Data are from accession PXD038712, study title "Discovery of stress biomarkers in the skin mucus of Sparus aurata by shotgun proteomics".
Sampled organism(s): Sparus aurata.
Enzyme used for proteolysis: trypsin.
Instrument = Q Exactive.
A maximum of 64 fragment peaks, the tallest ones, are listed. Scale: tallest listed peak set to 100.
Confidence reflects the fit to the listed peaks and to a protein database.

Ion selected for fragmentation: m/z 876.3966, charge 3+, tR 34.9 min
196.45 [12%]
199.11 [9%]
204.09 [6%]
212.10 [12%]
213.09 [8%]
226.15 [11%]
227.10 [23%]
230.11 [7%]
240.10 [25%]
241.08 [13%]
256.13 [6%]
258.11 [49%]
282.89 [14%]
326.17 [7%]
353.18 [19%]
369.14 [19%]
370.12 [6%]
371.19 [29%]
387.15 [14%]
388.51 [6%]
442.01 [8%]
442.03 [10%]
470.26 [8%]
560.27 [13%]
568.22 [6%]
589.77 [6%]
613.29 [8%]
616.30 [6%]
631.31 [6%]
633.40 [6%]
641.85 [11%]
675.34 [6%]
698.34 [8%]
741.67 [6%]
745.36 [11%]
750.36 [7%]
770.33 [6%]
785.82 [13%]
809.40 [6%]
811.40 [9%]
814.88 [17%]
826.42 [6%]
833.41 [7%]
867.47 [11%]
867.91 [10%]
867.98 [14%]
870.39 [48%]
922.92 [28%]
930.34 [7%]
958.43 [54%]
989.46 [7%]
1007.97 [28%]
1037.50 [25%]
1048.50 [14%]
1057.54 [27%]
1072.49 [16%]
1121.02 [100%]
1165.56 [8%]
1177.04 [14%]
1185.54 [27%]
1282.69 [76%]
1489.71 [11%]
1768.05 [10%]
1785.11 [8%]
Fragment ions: 675.34 (y6), 989.46 (y9 +GQE), 750.36 (y13^2), 814.88 (y14^2 +E), 922.92 (y16^2 +SE), 958.43 (y17^2 +A), 1007.97 (y18^2 +V), 1072.49 (y19^2 +E), 1121.02 (y20^2 +P), 1185.54 (y21^2 +E), 258.11 (b2 +QE), 387.15 (b3 +E), 240.10 (b2-H2O), 241.08 (b2-NH3), 369.14 (b3-H2O), 370.12 (b3-NH3), 230.11 (a2), 199.11 (int(EP-CO)), 227.10 (int(EP)), 326.17 (int(PEV)), 613.29 (int(PEVASE))
Peptide call: QEEPEVASEERQPEGQEVEQSGR, confident, 98%
Formula: C105H167N33O46
Calculated monoisotopic mass: 2626.1743 Da
Mass error: -2.4 ppm
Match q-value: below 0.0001
Source protein: Pyridoxal-dependent decarboxylase domain-containing protein 1 (PDXDC1, A0A671V460)
Position in protein: 763-785
Species: Sparus aurata